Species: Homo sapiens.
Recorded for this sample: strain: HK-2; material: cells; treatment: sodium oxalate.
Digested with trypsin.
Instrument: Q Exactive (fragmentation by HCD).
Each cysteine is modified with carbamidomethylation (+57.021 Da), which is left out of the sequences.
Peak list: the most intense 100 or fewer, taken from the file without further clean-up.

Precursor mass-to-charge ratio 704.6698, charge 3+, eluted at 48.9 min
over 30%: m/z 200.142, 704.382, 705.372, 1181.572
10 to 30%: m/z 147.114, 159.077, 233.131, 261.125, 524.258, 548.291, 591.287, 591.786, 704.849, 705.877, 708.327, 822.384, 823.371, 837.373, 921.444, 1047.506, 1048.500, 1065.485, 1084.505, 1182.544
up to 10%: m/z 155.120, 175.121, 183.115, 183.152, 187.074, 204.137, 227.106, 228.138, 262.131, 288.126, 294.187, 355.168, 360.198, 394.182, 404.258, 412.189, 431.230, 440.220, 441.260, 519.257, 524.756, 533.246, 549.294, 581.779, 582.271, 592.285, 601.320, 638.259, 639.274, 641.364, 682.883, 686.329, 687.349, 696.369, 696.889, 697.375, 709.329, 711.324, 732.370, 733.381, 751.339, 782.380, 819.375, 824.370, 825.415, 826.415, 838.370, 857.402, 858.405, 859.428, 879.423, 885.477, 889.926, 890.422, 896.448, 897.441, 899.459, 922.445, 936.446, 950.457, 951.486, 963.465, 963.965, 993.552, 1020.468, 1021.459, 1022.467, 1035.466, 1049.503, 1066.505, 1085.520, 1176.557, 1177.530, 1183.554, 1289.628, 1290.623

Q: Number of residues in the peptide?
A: The peptide has 17 residues.

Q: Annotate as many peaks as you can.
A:
  175.12 y_1 +R
  548.29 y_4 +PFE
  708.33 y_5 +C
  837.37 y_6 +E
  950.46 y_7 +L
  1047.51 y_8 +P
  524.26 y_8(2+)
  1176.56 y_9 +E
  1289.63 y_10 +L
  782.38 y_12(2+) +HH
  889.93 y_14(2+) +SQ
  963.47 y_15(2+) +F
  187.07 b_2 +DA
  823.37 b_7
  412.19 b_7(2+)
  936.45 b_8 +L
  1065.49 b_9 +E
  533.25 b_9(2+)
  581.78 b_10(2+) +P
  822.38 b_14-H2O(2+)
  159.08 a_2
  524.76 y_8(2+) 13C
  549.29 y_4 13C
  709.33 y_5 13C
  824.37 b_7 13C
  838.37 y_6 13C
  890.42 y_14(2+) 13C
  963.97 y_15(2+) 13C
  1048.50 y_8 13C
  1049.50 y_8 13C2
  1290.62 y_10 13C

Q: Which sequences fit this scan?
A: DAFSQHHLEPLECPFER [near certain]